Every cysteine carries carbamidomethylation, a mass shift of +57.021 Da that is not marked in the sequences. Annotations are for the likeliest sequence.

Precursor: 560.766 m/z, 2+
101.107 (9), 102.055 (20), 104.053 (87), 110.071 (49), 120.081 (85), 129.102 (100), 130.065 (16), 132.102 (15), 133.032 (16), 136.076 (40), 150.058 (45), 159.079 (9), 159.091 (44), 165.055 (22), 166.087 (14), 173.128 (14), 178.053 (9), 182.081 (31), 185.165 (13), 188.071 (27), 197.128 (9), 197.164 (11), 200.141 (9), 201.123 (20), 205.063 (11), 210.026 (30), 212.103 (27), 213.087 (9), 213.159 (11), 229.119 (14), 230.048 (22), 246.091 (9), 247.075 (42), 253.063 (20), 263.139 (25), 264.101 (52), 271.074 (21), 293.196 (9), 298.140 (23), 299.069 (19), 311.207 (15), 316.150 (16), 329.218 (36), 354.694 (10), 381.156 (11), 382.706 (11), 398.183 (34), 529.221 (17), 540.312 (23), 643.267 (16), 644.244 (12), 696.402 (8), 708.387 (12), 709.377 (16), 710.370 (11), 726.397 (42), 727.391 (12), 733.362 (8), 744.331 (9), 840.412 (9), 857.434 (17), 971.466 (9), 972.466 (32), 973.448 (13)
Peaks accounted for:
150.058 y1
264.101 y2
329.218 b3
540.312 b5
726.397 b6
857.434 b7
971.466 b8
246.091 y2-H2O
247.075 y2-NH3
311.207 b3-H2O
708.387 b6-H2O
354.694 b6-H2O++
840.412 b7-NH3
101.107 a1
398.183 internal-PNW
529.221 internal-PNWM
643.267 internal-PNWMN
104.053 Imm-M
159.091 Imm-W
Peptide: KSLPNWMNM, very strong, 99%
Modifications: none
Calculated mass: 1119.5205 Da
Intensity explained: 36%
Backbone bonds with an ion: 5 of 8
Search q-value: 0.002
Protein's organism: Homo sapiens
Neutral mass: 1119.517 Da
Termini: one end was not made by the enzyme
Stretches of unproven order: K1-L3, P4-N5

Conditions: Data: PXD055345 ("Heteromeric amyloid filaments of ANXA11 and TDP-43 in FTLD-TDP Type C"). The sample derives from Homo sapiens. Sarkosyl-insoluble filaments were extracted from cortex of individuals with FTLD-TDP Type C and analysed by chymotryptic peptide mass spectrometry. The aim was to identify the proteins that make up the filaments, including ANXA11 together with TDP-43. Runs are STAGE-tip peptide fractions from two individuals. Sample conditions: material: prefrontal cortex, sarkosyl-insoluble filament extract; clinical group: FTLD-TDP type C; extract: sarkosyl-insoluble, chymotrypsin digest; fraction: 1. Enzymatic digestion was performed using chymotrypsin. Which instrument and fragmentation? Q Exactive Plus and HCD.